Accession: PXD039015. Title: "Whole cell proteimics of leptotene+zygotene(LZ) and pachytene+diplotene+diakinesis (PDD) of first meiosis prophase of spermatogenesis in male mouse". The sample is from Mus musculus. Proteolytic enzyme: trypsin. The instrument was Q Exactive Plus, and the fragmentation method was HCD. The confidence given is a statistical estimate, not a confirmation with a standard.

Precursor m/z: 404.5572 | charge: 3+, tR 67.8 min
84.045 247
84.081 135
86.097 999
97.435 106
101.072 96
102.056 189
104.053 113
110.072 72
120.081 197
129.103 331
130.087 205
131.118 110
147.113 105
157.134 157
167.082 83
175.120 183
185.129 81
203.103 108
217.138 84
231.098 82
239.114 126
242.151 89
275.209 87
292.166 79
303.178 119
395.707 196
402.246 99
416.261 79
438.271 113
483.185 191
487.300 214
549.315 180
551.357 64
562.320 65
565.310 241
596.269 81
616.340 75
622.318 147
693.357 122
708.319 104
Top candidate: TTEESLIYKK
Assignment confidence: confident, 99%
Formula: C54H90N12O19; Calculated mass: 1210.6445 Da; Mass error: +4.3 ppm; Bond coverage: 5 of 9; Taxon: Mus musculus; Observed mass: 1210.650 Da; Order not shown by the fragments: E3-L6
Fragment ions:
  84.05 imm. E-H2O
  84.08 imm. K-NH3
  86.10 imm. L/I
  102.06 imm. E
  129.10 y1-H2O
  130.09 y1-NH3
  147.11 y1
  203.10 b2
  275.21 y2
  438.27 y3
  551.36 y4